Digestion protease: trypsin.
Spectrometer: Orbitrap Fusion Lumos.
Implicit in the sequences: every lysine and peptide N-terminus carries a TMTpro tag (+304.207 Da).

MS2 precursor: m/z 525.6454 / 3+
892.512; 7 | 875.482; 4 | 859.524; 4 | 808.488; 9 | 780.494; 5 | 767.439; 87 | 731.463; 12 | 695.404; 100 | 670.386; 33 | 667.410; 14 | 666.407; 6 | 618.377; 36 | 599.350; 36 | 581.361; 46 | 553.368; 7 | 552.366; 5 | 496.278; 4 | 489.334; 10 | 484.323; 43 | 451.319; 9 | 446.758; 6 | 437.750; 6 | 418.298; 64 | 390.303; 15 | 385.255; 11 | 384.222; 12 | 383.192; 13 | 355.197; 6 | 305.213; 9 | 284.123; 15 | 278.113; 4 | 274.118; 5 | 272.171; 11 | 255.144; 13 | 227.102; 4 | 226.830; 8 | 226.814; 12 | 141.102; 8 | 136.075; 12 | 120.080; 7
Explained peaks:
- 272.171: y2
- 385.255: y3
- 484.323: y4
- 599.350: y5
- 670.386: y6
- 767.439: y7
- 384.222: y7 2+
- 418.298: b1
- 581.361: b2
- 695.404: b3
- 808.488: b4
- 255.144: y2-NH3
- 390.303: a1
- 553.368: a2
- 667.410: a3
- 780.494: a4
- 278.113: int. YN
- 284.123: int. PAD
- 383.192: int. PADV
- 496.278: int. PADVL
- 136.075: imm Y
- 305.213: whole tag
Best hit: LYNLPADVLPR
Assignment confidence: high, 99%
Elemental formula: C67[13C]7H120N16[15N]2O19 | Precursor mass error: -0.6 ppm | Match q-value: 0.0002 | Precursor neutral mass: 1573.914 Da | Residues the ladder does not order: P10-R11